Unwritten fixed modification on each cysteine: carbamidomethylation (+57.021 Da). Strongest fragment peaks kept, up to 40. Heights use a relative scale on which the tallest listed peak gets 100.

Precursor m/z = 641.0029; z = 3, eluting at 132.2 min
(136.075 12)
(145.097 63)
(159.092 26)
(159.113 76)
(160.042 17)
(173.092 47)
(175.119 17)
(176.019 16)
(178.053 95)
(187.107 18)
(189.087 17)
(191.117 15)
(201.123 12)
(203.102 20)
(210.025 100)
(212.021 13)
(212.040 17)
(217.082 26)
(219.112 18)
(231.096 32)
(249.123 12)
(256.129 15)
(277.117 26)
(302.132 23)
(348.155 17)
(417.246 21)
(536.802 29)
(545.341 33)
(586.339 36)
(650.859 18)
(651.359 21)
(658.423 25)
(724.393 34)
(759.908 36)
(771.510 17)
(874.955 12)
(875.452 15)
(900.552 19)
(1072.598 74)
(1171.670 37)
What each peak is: 145.097 a2 | 173.092 b2 | 175.119 y1 | 191.117 internal-AF-CO | 203.102 internal-TE-CO | 219.112 internal-AF | 231.096 internal-TE | 249.123 internal-FE-CO | 256.129 b3-H2O | 277.117 internal-FE | 302.132 internal-ATE | 348.155 internal-EAF | 417.246 y3 | 536.802 y9 2+ | 545.341 y4 | 586.339 y10 2+ | 650.859 y11 2+ | 651.359 y11 2+ iso1 | 658.423 y5 | 724.393 y12 2+ | 759.908 y13 2+ | 771.510 y6 | 874.955 y15 2+ | 875.452 y15 2+ iso1 | 900.552 y7 | 1072.598 y9 | 1171.670 y10
Possible peptides:
1) TATEAFEVGDEIIKLER: high
Modified residues: none | Precursor mass error: +1.5 ppm | Matched intensity: 62% | From protein: Transcription initiation factor TFIID subunit 2 (Taf2, Q24325) | Precursor neutral mass: 1919.987 Da | Order not fixed by the main ion series: T1-A2, T3-E4, G9-D10, L15-E16

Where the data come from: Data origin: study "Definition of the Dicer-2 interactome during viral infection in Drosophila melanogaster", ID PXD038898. Material from Drosophila melanogaster was analysed. Sample conditions: material: whole adult flies; extract: anti-GFP immunoprecipitate. Proteins were proteolysed with trypsin. Mass spectrometer used: Q Exactive.